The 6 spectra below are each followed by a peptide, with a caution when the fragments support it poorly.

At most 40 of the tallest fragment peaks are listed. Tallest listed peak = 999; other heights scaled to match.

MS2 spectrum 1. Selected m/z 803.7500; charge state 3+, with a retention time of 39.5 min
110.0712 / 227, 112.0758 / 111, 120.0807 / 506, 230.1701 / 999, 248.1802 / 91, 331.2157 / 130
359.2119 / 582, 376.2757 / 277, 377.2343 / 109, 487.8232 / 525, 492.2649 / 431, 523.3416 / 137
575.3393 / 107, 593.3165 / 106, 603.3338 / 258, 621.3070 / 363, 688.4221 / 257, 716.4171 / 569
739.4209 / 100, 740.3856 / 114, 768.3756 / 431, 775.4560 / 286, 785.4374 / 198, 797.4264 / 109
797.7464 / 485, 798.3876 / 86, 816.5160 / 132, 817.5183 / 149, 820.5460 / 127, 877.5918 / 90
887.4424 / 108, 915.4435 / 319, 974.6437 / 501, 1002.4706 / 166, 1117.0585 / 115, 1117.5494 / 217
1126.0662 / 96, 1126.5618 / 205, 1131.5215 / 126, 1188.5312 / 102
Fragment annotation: -
Peptide call: none found

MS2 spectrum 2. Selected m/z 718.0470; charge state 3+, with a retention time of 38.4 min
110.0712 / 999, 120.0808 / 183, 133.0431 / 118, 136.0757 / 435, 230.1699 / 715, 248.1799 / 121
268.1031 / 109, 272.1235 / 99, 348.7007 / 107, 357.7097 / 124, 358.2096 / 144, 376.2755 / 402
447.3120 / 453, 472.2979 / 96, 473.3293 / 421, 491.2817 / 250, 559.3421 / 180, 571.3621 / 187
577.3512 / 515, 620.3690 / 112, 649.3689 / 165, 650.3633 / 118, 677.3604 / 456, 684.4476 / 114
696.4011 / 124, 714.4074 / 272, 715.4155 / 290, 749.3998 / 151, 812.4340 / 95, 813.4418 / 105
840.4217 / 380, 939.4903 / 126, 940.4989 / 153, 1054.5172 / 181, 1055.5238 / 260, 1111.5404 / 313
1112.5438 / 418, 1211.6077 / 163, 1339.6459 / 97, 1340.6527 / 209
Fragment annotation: -
Peptide call: no reliable match

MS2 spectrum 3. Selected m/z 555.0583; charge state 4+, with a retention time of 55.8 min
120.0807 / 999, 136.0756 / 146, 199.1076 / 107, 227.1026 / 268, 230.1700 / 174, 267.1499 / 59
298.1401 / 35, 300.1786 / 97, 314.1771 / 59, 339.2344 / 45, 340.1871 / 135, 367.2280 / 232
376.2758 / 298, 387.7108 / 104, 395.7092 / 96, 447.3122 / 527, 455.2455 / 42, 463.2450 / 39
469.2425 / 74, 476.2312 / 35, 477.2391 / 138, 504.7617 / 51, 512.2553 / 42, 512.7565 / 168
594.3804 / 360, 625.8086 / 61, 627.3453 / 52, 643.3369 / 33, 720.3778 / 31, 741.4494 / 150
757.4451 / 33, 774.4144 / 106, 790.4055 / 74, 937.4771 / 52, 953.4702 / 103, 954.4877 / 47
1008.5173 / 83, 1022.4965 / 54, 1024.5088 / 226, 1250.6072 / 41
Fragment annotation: 120.0807 [immonium F] | 447.3122 [y2] | 594.3804 [y3] | 376.2758 [y1] | 367.2280 [b1] | 230.1700 [whole tag] | 741.4494 [y4] | 136.0756 [immonium Y] | 774.4144 [b4] | 387.7108 [b4^2] | 1008.5173 [b6] | 469.2425 [b5^2] | 625.8086 [b8^2] | 314.1771 [b3^2] | 627.3453 [b3] | 937.4771 [b5] | 504.7617 [b6^2] | 339.2344 [a1] | 1250.6072 [b8]
Peptide call: [+229.1629]-HPYFYAP[+15.9949]ELLFFAK[+229.1629]
Match confidence: about even
Other possibilities: [+229.1629]-HP[+15.9949]YFYAPELLFFAK[+229.1629] [less likely]
Too few site-determining ions to place the modification firmly.

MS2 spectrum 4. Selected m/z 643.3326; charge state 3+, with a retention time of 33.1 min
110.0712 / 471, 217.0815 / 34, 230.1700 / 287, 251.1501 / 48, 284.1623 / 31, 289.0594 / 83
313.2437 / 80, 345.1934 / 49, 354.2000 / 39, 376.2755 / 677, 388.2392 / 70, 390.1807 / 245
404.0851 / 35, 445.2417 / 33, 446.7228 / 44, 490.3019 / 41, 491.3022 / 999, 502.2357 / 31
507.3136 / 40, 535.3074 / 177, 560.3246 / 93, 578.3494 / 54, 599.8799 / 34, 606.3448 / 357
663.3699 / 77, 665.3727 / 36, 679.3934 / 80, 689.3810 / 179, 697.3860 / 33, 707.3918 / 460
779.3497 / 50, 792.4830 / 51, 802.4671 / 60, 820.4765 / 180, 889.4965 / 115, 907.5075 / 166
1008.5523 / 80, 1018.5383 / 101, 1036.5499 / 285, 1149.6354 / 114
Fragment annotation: 491.3022 [y2] | 376.2755 [y1] | 110.0712 [immonium H] | 707.3918 [b5] | 606.3448 [b4] | 230.1700 [whole tag] | 1036.5499 [b8] | 390.1807 [y4^2] | 820.4765 [b6] | 689.3810 [b5-18] | 535.3074 [b3] | 907.5075 [b7] | 889.4965 [b7-18] | 1149.6354 [b9] | 1018.5383 [b8-18] | 289.0594 [internal-HC[+47.9847]] | 679.3934 [a5] | 1008.5523 [a8] | 388.2392 [b2] | 802.4671 [b6-18] | 578.3494 [a4] | 792.4830 [a6] | 779.3497 [y4] | 251.1501 [internal-LH] | 446.7228 [y5^2] | 507.3136 [a3] | 404.0851 [internal-HC[+47.9847]D] | 217.0815 [internal-SE] | 502.2357 [y6-18^2]
Peptide call: [+229.1629]-GTFATLSELHC[+47.9847]DK[+229.1629]
Match confidence: highly likely
Other possibilities: nothing close
Backbone bonds with an ion: 10 of 12

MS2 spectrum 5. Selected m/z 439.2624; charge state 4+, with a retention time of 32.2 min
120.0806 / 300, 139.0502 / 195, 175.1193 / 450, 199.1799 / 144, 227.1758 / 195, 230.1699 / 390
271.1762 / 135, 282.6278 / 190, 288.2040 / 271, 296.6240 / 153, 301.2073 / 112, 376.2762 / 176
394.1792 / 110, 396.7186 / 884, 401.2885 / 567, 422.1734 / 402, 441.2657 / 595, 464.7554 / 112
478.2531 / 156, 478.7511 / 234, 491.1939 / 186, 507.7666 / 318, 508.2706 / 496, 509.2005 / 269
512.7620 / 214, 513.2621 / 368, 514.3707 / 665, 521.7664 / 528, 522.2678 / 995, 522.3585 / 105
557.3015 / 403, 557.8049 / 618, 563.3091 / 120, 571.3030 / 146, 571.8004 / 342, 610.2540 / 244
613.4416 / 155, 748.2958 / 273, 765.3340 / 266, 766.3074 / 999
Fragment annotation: 396.7186 [b4^2] | 514.3707 [y4] | 401.2885 [y3] | 521.7664 [b6^2] | 175.1193 [y1] | 230.1699 [whole tag] | 288.2040 [y2] | 512.7620 [b6-18^2] | 478.2531 [b5^2] | 613.4416 [y5] | 571.3030 [b7^2] | 271.1762 [y2-17]
Peptide call: [+229.1629]-RH[+57.0215]PDYSVVLLLR
Match confidence: about even
Other possibilities: [+229.1629]-RHPD[+57.0215]YSVVLLLR [less likely]
Too few site-determining ions to place the modification firmly.

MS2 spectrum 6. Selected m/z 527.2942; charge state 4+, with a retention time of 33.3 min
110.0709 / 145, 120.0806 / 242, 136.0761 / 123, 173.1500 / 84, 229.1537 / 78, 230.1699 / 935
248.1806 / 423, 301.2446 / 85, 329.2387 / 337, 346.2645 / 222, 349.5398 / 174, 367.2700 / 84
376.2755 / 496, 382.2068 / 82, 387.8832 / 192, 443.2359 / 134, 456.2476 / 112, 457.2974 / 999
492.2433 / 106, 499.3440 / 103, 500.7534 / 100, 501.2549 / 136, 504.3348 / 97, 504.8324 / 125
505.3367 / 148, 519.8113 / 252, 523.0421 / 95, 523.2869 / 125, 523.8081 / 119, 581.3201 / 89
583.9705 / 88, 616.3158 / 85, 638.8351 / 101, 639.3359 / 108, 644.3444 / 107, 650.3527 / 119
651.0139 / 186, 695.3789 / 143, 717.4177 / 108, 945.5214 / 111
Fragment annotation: 457.2974 [b2] | 230.1699 [whole tag] | 376.2755 [y1] | 329.2387 [b1] | 120.0806 [immonium F] | 387.8832 [y5^3] | 505.3367 [y4^2+i] | 695.3789 [y7^2] | 504.8324 [y4^2] | 136.0761 [immonium Y] | 945.5214 [b6] | 717.4177 [b4] | 639.3359 [y6^2+i] | 638.8351 [y6^2] | 523.0421 [precursor-17^4] | 581.3201 [y5^2] | 301.2446 [a1] | 367.2700 [y2^2]
Peptide call: [+229.1629]-VQPYLDDFQK[+229.1629]K[+229.1629] with a calcium ion in place of two protons (+37.947 Da); the site is not settled
Match confidence: highly likely
Other possibilities: nothing close

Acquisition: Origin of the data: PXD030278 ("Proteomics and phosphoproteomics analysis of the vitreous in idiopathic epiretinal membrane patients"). Organism: Homo sapiens. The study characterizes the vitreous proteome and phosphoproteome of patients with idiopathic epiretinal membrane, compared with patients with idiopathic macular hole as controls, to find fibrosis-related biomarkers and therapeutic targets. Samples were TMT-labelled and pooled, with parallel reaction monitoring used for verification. The sample: material: vitreous humor. Digest: trypsin. Recorded with HCD fragmentation (instrument: Orbitrap Exploris 480).